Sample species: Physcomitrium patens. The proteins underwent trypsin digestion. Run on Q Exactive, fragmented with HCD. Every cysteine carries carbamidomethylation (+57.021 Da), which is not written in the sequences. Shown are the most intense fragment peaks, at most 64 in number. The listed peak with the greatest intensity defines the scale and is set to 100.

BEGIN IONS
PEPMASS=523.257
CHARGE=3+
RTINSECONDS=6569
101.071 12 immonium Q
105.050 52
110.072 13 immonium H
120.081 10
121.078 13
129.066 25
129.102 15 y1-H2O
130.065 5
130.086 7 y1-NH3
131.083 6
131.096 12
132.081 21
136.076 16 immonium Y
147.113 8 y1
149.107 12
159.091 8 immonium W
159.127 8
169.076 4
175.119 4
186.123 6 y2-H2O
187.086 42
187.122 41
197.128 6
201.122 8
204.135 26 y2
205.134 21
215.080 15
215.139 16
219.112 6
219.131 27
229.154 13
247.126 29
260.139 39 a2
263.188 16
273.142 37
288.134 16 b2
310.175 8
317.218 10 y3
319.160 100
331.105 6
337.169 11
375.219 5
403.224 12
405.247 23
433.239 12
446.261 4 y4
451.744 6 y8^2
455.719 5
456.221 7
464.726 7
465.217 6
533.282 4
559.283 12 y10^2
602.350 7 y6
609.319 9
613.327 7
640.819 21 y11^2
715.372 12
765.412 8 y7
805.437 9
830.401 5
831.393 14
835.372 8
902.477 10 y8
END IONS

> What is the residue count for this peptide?
A total of 13 residues.

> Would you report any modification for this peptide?
No.

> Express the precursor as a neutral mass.
Computed: 1566.749 Da. Method: (m/z − 1.00728) × 3.

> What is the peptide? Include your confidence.
TWYSQHYGVEIGK (0.99)

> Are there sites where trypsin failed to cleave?
No site was missed.

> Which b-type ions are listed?
b2.